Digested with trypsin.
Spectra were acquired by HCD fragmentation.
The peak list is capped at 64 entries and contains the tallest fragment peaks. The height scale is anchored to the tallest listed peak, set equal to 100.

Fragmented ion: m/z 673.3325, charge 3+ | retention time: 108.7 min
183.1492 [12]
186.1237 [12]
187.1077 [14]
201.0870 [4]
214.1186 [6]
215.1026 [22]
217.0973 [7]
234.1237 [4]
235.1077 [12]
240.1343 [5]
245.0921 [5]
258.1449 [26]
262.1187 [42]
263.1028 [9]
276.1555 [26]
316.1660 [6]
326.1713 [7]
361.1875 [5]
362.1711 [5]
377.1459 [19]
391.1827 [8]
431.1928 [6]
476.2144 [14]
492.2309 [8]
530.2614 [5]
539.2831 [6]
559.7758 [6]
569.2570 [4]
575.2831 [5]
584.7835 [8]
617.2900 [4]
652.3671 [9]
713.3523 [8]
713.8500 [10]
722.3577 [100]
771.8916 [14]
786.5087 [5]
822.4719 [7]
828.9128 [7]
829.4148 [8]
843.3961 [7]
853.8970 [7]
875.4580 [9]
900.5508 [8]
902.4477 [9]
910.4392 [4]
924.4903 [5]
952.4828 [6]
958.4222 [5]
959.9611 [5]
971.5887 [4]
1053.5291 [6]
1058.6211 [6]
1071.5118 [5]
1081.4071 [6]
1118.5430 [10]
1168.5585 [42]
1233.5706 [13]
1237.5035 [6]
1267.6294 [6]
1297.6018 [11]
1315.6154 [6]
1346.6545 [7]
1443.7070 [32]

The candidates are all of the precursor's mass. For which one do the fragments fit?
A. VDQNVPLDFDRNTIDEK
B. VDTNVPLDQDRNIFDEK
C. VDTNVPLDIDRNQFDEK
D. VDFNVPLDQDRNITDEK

D. Matched b and y ions stand at 6 for A, 6 for B, 5 for C and 19 for D.

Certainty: 99%
Fragment annotation: 186.1237 is internal-NV-CO | 187.1077 is a2 | 214.1186 is internal-NV | 215.1026 is b2 | 234.1237 is internal-FN-CO | 235.1077 is internal-DF-CO | 258.1449 is y2-H2O | 262.1187 is internal-FN | 263.1028 is internal-DF | 276.1555 is y2 | 326.1713 is internal-PLD | 361.1875 is internal-FNV | 362.1711 is b3 | 377.1459 is internal-DFN | 391.1827 is y3 | 476.2144 is b4 | 492.2309 is y4 | 559.7758 is y9 2+ | 569.2570 is internal-PLDQD | 575.2831 is b5 | 617.2900 is y10 2+ | 713.3523 is y12-H2O 2+ | 713.8500 is y12-NH3 2+ | 722.3577 is y12 2+ | 771.8916 is y13 2+ | 828.9128 is y14 2+ | 829.4148 is y14 2+ iso1 | 875.4580 is y7 | 902.4477 is y15 2+ | 959.9611 is y16 2+ | 1118.5430 is y9 | 1233.5706 is y10 | 1346.6545 is y11 | 1443.7070 is y12